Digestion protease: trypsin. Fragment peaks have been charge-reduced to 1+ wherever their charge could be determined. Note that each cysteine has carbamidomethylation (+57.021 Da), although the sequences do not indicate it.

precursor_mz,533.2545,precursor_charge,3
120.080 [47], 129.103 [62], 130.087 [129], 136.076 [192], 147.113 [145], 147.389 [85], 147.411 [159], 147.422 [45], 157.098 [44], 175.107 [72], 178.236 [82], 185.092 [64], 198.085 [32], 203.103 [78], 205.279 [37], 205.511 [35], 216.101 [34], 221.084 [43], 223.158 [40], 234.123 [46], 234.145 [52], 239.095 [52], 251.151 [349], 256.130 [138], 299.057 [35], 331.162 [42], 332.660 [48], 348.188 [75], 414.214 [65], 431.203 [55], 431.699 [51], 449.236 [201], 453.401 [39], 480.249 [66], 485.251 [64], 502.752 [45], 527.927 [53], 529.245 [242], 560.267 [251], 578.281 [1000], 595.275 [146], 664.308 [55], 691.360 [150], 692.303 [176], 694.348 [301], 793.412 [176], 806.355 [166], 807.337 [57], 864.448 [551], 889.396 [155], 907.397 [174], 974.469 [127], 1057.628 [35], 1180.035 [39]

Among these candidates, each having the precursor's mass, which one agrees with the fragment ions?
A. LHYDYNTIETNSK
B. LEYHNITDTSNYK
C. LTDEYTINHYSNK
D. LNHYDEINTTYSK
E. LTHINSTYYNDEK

Chosen: A (LHYDYNTIETNSK). Counting the matched b and y ions gives 12 for A, 2 for B, 4 for C, 2 for D and 2 for E.

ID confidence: 0.99
Ion assignments: 147.113 -> y1+; 234.145 -> y2+; 348.188 -> y3+; 449.236 -> y4+; 578.281 -> y5+; 691.360 -> y6+; 251.151 -> b2+; 414.214 -> b3+; 529.245 -> b4+; 692.303 -> b5+; 806.355 -> b6+; 907.397 -> b7+; 129.103 -> y1-H2O+; 130.087 -> y1-NH3+; 331.162 -> y3-NH3+; 560.267 -> y5-H2O+; 889.396 -> b7-H2O+; 223.158 -> a2+; 664.308 -> a5+; 136.076 -> Y immonium